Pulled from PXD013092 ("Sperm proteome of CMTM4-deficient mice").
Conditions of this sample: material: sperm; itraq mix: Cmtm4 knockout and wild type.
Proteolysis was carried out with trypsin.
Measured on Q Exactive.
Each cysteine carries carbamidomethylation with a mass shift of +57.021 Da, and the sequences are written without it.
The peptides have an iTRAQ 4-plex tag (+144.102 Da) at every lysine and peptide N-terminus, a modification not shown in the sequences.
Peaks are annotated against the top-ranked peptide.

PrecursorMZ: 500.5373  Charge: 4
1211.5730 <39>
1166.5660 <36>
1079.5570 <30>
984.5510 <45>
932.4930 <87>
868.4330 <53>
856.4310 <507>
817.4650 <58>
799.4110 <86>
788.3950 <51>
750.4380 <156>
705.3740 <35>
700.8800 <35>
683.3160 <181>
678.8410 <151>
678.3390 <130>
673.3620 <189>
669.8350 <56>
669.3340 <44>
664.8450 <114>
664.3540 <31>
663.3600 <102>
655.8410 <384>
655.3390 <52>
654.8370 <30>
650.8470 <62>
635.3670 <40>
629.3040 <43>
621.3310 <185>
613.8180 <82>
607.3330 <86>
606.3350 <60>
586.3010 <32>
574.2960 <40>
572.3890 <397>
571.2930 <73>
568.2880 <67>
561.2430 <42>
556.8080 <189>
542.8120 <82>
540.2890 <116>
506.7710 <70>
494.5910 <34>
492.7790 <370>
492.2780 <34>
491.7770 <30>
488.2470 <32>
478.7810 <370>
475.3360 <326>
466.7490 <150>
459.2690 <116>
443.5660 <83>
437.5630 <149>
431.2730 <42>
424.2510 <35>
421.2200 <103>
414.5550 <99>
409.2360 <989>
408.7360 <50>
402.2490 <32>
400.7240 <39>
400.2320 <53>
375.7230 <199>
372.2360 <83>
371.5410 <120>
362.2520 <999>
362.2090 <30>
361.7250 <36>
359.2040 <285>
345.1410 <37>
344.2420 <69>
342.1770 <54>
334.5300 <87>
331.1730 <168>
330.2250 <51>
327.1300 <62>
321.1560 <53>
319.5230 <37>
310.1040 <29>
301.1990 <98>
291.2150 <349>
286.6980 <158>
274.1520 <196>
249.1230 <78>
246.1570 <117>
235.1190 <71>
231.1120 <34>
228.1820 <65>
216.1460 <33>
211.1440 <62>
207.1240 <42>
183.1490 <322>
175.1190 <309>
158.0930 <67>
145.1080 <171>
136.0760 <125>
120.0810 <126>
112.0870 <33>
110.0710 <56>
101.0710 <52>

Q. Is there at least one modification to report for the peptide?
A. Negative.

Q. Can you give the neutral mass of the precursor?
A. (m/z − 1.00728) × 4 = 1998.120 Da.

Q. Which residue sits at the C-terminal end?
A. Lysine (K).

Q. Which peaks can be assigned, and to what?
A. 291.2150 y1, 362.2520 y2, 475.3360 y3, 572.3890 y4, 286.6980 y4++, 216.1460 b1, 331.1730 b2, 750.4380 b4, 375.7230 b4++, 424.2510 b5++, 984.5510 b6, 492.7790 b6++, 556.8080 b7++, 371.5410 b7+++, 621.3310 b8++, 414.5550 b8+++, 664.8450 b9++, 443.5660 b9+++, 344.2420 y2-H2O, 655.8410 b9-H2O++, 705.3740 b10-H2O++, 327.1300 internal QES-H2O, 345.1410 internal QES, 101.0710 immonium Q, 110.0710 immonium H, 120.0810 immonium F, 145.1080 cleaved tag

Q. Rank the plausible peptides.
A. ADFKPHQESVPIAK
Est. probability: 0.99